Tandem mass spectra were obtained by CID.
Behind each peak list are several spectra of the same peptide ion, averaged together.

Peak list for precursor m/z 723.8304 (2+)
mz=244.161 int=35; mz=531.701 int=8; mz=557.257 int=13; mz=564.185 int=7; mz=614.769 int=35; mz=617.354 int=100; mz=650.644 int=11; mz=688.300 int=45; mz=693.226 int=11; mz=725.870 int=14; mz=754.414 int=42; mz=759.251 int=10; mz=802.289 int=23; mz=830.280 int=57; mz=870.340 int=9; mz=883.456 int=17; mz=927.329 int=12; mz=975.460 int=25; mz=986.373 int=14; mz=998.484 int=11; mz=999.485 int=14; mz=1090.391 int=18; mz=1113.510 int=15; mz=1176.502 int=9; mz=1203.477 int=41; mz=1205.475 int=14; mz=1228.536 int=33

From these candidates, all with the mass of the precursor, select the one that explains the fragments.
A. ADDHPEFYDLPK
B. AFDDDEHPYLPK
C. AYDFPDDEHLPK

Option B: AFDDDEHPYLPK. Looking at matched b and y ions, we get 4 for A, 16 for B and 4 for C.

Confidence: very strong
Annotated peaks:
244.161 → y2
557.257 → y9++
564.185 → b5
614.769 → y10++
617.354 → y5
688.300 → y11++
693.226 → b6
754.414 → y6
802.289 → a7
830.280 → b7
883.456 → y7
927.329 → b8
998.484 → y8
999.485 → y8 13C
1090.391 → b9
1113.510 → y9
1203.477 → b10
1228.536 → y10